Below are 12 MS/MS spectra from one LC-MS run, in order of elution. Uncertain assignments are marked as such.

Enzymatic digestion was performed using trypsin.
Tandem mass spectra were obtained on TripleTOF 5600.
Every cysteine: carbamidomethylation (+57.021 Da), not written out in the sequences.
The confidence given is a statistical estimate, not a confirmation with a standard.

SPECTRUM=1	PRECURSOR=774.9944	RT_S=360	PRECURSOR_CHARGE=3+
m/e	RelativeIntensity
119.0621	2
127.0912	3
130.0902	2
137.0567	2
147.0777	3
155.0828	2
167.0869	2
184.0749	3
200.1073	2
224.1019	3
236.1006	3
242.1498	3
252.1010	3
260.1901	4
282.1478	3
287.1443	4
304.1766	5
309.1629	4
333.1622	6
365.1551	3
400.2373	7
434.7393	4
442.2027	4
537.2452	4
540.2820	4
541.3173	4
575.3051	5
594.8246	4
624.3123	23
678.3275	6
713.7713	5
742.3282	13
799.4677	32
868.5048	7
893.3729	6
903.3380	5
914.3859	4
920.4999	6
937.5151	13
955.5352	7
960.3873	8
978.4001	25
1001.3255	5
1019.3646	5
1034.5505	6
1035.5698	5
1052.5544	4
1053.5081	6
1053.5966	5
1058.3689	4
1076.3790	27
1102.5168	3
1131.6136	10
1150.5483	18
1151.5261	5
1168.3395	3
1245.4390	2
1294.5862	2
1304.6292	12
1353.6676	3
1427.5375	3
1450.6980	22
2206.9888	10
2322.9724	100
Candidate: S[+79.9663]SSSM[+15.9949]RESAGPPSS[+79.9663]PGGSGALLK (0.30); SS[+79.9663]SSM[+15.9949]RESAGPPSS[+79.9663]PGGSGALLK (0.15); SSS[+79.9663]SM[+15.9949]RESAGPPSS[+79.9663]PGGSGALLK (0.15); SSSS[+79.9663]M[+15.9949]RESAGPPSS[+79.9663]PGGSGALLK (0.15)
Fragment annotation, taking the likeliest candidate: 242.1498 is int GAL; 282.1478 is int PPS; 400.2373 is y9++; 624.3123 is y13++; 713.7713 is b14-H3PO4++; 742.3282 is precursor-H3PO4+++; 799.4677 is y9; 868.5048 is y10-H3PO4; 955.5352 is y11-H3PO4; 978.4001 is b10-H3PO4; 1001.3255 is b9-H2O; 1019.3646 is b9; 1052.5544 is y12-H3PO4; 1053.5081 is y11; 1058.3689 is b10-H2O; 1076.3790 is b10; 1150.5483 is y12; 1304.6292 is y14; 2322.9724 is precursor

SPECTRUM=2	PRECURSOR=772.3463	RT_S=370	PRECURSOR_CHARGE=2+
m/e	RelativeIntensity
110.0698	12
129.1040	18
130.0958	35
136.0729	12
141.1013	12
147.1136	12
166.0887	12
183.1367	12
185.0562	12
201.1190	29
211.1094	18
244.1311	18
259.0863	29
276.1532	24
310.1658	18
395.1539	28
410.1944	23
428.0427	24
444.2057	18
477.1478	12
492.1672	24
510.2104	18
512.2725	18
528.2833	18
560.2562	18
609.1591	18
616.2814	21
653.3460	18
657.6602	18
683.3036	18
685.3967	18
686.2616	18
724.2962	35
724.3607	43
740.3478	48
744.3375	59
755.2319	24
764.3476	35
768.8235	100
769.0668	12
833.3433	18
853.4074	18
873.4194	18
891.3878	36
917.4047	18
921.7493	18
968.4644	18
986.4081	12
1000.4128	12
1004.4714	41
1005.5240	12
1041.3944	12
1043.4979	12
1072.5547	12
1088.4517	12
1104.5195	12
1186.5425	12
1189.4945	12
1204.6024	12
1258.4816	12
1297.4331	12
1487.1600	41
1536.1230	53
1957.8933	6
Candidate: unknown

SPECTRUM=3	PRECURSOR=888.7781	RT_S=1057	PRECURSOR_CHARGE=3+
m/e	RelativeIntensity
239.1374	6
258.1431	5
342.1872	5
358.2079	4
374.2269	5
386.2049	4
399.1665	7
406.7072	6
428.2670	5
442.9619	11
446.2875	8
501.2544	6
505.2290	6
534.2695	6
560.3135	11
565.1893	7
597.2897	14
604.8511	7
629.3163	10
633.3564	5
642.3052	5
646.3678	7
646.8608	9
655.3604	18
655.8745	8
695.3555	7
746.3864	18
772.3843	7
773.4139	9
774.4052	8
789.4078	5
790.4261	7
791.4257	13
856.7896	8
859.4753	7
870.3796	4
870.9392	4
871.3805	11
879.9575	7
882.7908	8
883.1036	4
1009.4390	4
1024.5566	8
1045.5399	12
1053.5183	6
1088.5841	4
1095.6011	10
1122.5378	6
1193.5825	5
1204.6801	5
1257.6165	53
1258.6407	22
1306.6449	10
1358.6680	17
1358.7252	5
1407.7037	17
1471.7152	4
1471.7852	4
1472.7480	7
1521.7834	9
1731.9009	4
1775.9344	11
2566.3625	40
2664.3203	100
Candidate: S[+79.9663]VSRRDEVIALTPDWIWGEVQK (0.65); SVS[+79.9663]RRDEVIALTPDWIWGEVQK (0.35)
Fragment annotation, taking the likeliest candidate: 258.1431 is y2-NH3; 342.1872 is b6-H3PO4++; 399.1665 is int PDW; 406.7072 is b7-H3PO4++; 505.2290 is b8++; 560.3135 is y5; 597.2897 is b10++; 604.8511 is b11-H3PO4++; 629.3163 is y10++; 655.3604 is b12-H3PO4++; 695.3555 is b12-H2O++; 746.3864 is y6; 859.4753 is y7; 882.7908 is precursor-H2O+++; 883.1036 is precursor-NH3+++; 1009.4390 is b8; 1024.5566 is b9-H3PO4; 1045.5399 is y8; 1095.6011 is b10-H3PO4; 1122.5378 is b9; 1193.5825 is b10; 1257.6165 is y10; 1306.6449 is b11; 1358.6680 is y11; 1407.7037 is b12; 1471.7852 is y12; 1521.7834 is b14-H3PO4; 2664.3203 is precursor

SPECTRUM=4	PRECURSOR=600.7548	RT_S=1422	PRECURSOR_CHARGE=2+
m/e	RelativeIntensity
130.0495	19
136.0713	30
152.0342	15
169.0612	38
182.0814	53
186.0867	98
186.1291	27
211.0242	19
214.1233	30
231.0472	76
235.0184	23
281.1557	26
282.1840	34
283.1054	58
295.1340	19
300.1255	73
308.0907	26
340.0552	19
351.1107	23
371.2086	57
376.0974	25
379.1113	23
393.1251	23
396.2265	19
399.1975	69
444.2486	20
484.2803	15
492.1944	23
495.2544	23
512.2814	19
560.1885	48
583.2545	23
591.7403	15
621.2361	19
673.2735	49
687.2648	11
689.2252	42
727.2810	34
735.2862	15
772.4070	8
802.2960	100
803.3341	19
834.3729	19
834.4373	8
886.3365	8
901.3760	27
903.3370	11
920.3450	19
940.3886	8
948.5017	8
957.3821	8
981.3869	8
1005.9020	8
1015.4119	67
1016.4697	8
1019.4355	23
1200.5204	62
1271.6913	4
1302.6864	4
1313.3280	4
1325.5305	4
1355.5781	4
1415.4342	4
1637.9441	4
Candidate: unassigned

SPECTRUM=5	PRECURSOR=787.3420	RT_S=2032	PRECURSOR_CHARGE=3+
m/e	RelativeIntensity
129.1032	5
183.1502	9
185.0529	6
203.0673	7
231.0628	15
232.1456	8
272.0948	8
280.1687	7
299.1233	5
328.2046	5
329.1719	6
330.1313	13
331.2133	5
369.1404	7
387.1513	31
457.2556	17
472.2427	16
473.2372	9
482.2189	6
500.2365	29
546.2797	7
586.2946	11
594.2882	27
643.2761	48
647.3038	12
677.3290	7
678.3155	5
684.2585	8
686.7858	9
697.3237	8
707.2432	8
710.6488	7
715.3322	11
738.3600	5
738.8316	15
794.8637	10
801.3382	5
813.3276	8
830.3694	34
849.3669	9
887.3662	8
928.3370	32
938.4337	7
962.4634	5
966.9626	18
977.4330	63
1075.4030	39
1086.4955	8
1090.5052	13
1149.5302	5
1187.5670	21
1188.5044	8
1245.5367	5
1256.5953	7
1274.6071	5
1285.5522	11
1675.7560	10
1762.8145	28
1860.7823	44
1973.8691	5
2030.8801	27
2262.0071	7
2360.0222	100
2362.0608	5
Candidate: DDVGISSGS[+79.9663]GTRGELGDMAEQAK (0.50); DDVGISSGSGT[+79.9663]RGELGDMAEQAK (0.25); DDVGISS[+79.9663]GSGTRGELGDMAEQAK (0.10)
Fragment annotation, taking the likeliest candidate: 129.1032 is y1-H2O; 203.0673 is a2; 231.0628 is b2; 330.1313 is b3; 369.1404 is b4-H2O; 387.1513 is b4; 472.2427 is a5; 482.2189 is b5-H2O; 500.2365 is b5; 546.2797 is y5; 677.3290 is y6; 794.8637 is y16-H3PO4++; 849.3669 is y8; 887.3662 is y17++; 938.4337 is y19-H3PO4++; 962.4634 is y9; 966.9626 is y20-H3PO4++; 1675.7560 is y17-H3PO4; 1762.8145 is y18-H3PO4; 1860.7823 is y18; 1973.8691 is y19; 2030.8801 is y20; 2360.0222 is precursor

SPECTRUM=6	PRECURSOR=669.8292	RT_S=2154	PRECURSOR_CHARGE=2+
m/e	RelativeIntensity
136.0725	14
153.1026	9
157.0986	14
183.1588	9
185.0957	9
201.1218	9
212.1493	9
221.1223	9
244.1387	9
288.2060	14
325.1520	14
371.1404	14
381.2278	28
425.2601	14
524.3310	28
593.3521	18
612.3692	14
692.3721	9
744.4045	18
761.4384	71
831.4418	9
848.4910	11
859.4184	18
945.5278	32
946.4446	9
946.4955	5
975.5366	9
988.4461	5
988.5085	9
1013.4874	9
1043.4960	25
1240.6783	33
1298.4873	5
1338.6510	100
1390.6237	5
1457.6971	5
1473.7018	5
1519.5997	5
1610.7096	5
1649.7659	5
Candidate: [-17.0265]-QIAPSPAS[+79.9663]VHLR (0.95)
Formula: C56H92N17O19P
Matched intensity: 56%
Fragment annotation: 288.2060 is y2; 381.2278 is y7-H3PO4++; 425.2601 is y3; 524.3310 is y4; 593.3521 is y5-H3PO4; 761.4384 is y7-H3PO4; 859.4184 is y7; 945.5278 is y9-H3PO4; 946.4446 is y8; 1043.4960 is y9; 1338.6510 is precursor

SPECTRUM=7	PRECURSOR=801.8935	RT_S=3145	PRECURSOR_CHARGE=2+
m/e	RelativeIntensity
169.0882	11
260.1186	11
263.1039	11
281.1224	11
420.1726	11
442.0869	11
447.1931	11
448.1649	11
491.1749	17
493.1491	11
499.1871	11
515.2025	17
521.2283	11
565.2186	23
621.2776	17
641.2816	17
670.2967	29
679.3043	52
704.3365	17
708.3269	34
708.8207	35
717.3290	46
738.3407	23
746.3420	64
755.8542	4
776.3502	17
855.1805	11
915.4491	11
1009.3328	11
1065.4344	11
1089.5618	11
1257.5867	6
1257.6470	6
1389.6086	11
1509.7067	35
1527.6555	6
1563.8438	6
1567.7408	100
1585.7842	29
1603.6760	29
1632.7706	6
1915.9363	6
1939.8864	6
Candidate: no reliable match

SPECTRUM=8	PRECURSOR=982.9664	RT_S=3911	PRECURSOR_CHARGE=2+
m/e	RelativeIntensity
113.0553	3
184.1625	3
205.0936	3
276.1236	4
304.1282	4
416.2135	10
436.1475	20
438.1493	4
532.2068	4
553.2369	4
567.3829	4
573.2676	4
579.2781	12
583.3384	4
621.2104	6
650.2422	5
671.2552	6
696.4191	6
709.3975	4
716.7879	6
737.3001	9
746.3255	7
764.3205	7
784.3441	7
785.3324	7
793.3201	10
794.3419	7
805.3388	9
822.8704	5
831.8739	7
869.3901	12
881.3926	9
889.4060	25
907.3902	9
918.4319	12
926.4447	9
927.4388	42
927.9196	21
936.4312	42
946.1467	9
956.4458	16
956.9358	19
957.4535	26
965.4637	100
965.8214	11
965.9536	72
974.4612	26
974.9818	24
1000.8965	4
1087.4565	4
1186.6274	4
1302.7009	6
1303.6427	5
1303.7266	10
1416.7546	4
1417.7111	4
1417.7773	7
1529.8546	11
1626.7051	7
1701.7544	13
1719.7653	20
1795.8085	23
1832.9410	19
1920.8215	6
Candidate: no confident match

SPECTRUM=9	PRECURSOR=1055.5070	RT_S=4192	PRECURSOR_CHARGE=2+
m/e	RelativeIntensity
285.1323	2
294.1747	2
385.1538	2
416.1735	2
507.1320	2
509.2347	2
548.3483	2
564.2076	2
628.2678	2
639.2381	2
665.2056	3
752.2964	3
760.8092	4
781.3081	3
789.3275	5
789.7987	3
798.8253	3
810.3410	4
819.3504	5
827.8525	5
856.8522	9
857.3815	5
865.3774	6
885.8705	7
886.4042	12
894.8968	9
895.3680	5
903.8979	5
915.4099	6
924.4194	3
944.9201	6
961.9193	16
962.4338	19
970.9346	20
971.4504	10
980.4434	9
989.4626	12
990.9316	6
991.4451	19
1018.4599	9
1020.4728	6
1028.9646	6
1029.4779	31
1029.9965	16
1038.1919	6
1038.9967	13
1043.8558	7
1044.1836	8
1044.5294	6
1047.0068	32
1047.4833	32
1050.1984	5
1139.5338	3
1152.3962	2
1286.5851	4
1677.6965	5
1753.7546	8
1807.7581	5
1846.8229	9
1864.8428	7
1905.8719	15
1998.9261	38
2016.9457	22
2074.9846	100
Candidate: no peptide assigned

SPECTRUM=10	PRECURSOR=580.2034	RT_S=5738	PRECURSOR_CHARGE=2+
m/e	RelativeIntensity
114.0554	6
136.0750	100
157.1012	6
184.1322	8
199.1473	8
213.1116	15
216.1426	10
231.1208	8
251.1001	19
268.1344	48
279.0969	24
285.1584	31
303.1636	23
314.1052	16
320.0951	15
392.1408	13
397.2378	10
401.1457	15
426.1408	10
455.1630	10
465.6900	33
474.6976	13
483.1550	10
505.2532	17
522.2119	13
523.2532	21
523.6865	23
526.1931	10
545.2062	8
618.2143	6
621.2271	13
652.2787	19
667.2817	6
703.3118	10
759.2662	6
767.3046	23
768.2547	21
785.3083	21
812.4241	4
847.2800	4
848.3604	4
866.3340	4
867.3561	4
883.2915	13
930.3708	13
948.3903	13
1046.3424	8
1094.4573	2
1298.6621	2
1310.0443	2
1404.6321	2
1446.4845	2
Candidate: [+42.0106]-AYDM[+15.9949]GYSS[+79.9663]K (0.80); [+42.0106]-AYDM[+15.9949]GYS[+79.9663]SK (0.20)
Fragment annotation, taking the likeliest candidate: 114.0554 is b1; 136.0750 is immonium Y; 251.1001 is int YS; 279.0969 is int YD; 303.1636 is y3-H3PO4; 314.1052 is y2; 392.1408 is b3; 401.1457 is y3; 455.1630 is int M[+15.9949]GYS; 474.6976 is y8-H3PO4++; 483.1550 is int YDM[+15.9949]G; 523.2532 is y5-H3PO4; 523.6865 is y8++; 621.2271 is y5; 759.2662 is b6; 768.2547 is y6; 785.3083 is y7-H3PO4; 883.2915 is y7; 948.3903 is y8-H3PO4; 1046.3424 is y8

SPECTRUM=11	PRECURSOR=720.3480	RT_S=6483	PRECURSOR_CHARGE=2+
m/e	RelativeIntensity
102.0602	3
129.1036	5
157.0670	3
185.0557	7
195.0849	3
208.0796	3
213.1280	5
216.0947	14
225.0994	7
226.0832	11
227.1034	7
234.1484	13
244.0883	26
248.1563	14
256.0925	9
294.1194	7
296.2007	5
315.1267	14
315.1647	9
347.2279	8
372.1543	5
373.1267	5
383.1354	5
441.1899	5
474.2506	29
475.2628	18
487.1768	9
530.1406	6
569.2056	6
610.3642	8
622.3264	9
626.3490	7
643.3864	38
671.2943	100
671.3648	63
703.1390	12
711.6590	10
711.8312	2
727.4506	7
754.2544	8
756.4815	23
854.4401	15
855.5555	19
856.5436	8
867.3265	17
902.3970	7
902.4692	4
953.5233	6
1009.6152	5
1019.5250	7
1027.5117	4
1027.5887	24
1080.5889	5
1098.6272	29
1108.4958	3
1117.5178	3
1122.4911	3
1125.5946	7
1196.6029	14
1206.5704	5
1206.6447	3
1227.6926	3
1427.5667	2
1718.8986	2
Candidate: NEAGDVIGT[+79.9663]RISK (0.90); NEAGDVIGTRIS[+79.9663]K (0.10)
Formula: C56H99N18O24P
Matched intensity: 47%
Fragment annotation, taking the likeliest candidate: 129.1036 is y1-H2O; 216.0947 is a2; 226.0832 is b2-H2O; 234.1484 is y2; 244.0883 is b2; 315.1267 is b3; 347.2279 is y3; 372.1543 is b4; 487.1768 is b5; 643.3864 is y6-H3PO4; 671.3648 is precursor-H3PO4++; 711.8312 is precursor-NH3++; 756.4815 is y7-H3PO4; 854.4401 is y7; 855.5555 is y8-H3PO4; 953.5233 is y8; 1027.5887 is y10-H3PO4; 1098.6272 is y11-H3PO4; 1196.6029 is y11; 1206.5704 is b11; 1227.6926 is y12-H3PO4

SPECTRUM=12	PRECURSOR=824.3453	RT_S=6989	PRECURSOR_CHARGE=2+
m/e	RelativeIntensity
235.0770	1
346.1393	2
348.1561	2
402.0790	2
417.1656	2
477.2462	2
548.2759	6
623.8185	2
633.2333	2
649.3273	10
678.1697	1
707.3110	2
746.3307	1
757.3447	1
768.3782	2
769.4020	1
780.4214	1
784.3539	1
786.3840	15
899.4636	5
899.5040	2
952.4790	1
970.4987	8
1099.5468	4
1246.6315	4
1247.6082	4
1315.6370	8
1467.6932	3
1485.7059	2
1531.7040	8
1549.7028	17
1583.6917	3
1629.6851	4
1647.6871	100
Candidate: M[+15.9949]SS[+79.9663]FEALHTATNSR (0.99)
Formula: C64H103N20O27PS
Matched intensity: 76%
Fragment annotation: 235.0770 is b2; 348.1561 is int FEA; 402.0790 is b3; 477.2462 is y4; 548.2759 is y5; 623.8185 is y11++; 649.3273 is y6; 707.3110 is y12++; 768.3782 is y7-H2O; 786.3840 is y7; 899.4636 is y8; 952.4790 is y9-H2O; 970.4987 is y9; 1099.5468 is y10; 1246.6315 is y11; 1315.6370 is y12-H3PO4; 1647.6871 is precursor